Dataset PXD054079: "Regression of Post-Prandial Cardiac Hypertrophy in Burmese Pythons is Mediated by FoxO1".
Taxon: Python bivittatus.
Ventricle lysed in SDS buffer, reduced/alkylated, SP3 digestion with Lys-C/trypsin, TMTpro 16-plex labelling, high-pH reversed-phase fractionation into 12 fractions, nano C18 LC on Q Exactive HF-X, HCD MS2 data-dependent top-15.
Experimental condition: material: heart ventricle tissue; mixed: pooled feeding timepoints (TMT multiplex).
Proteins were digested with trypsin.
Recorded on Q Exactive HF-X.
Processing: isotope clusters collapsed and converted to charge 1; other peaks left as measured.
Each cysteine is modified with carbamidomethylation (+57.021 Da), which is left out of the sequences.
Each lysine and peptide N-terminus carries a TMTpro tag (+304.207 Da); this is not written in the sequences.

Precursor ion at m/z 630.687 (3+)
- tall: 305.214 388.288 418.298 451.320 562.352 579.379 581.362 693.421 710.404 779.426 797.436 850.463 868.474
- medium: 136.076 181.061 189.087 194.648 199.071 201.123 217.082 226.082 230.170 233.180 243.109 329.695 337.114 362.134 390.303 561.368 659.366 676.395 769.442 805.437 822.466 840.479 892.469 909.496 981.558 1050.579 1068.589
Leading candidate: LYESALSENQK
Chance of being right: 0.99
Modifications: only the fixed ones; Calculated monoisotopic mass: 1889.0391 Da; Explained intensity: 90%; Cleavages seen: 10 of 10; Protein match: Protein phosphatase 1 regulatory subunit (PPP1R12B, A0A9F5N2M2); Location: 938-948; Taxon: Python bivittatus; Measured neutral mass: 1889.039 Da; Residues whose order the peaks leave open: none
Assignments:
imm Y 136.08
int ES-CO 189.09
int ES-H2O 199.07
int LS 201.12
int ES 217.08
int NQ 243.11
intact tag 305.21
a1 390.30
b1 418.30
y1 451.32
y2-H2O 561.37
y2-NH3 562.35
y2 579.38
b2 581.36
y3-NH3 676.40
y3 693.42
b3 710.40
a4 769.44
b4-H2O 779.43
b4 797.44
y4-NH3 805.44
y4 822.47
a5 840.48
b5-H2O 850.46
b5 868.47
y5-NH3 892.47
y5 909.50
b6 981.56
b7-H2O 1050.58
b7 1068.59